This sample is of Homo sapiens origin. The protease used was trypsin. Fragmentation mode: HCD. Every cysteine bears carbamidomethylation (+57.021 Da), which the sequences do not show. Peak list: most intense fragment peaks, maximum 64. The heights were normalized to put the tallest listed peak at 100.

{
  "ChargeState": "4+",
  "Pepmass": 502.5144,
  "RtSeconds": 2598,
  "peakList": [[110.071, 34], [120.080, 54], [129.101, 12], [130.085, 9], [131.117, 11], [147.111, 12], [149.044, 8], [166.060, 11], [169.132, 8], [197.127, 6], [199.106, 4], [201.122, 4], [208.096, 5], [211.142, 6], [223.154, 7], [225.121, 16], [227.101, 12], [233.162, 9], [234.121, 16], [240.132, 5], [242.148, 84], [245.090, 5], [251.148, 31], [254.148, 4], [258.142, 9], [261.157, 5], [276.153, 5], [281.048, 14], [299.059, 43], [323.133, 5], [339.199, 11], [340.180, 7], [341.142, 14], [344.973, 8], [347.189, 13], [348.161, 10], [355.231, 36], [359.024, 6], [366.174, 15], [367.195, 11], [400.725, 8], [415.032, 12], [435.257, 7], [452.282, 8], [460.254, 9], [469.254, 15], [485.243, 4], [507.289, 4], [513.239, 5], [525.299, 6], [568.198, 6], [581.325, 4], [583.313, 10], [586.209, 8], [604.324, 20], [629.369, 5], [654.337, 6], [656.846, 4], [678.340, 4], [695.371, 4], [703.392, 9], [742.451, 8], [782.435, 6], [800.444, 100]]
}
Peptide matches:
* LQLPENFDIHPVGSLAEK, probability 99%
Elemental formula: C91H143N23O28
Share of listed intensity explained: 73%
Cleavages seen: 13 of 17
Source protein: Ankyrin repeat and SOCS box protein 6 (ASB6, Q9NWX5)
Residues: 340-357
Organism: Homo sapiens
Order not fixed by the main ion series: L1-Q2, D8-I9, G13-L15
Interpreted peaks: 110.071 [immonium H]; 120.080 [immonium F]; 129.101 [y_1-H2O]; 130.085 [y_1-NH3]; 147.111 [y_1]; 169.132 [int PV-CO]; 197.127 [int PV]; 199.106 [int PE-CO]; 201.122 [int SL]; 211.142 [int LP]; 223.154 [int IH-CO]; 225.121 [b_2-NH3]; 227.101 [int PE]; 242.148 [b_2]; 251.148 [int IH]; 254.148 [int PVG]; 258.142 [y_2-H2O]; 276.153 [y_2]; 323.133 [int PEN-H2O]; 339.199 [int QLP]; 341.142 [int PEN]; 347.189 [y_3]; 355.231 [b_3]; 366.174 [int DIH]; 400.725 [y_8++]; 435.257 [b_4-NH3]; 452.282 [b_4]; 460.254 [y_9-H2O++]; 469.254 [y_9++]; 513.239 [int FDIH]; 525.299 [int PVGSLA]; 581.325 [b_5]; 583.313 [y_11++]; 604.324 [y_6]; 656.846 [y_12++]; 678.340 [b_6-NH3]; 695.371 [b_6]; 703.392 [y_7]; 782.435 [y_8-H2O]; 800.444 [y_8]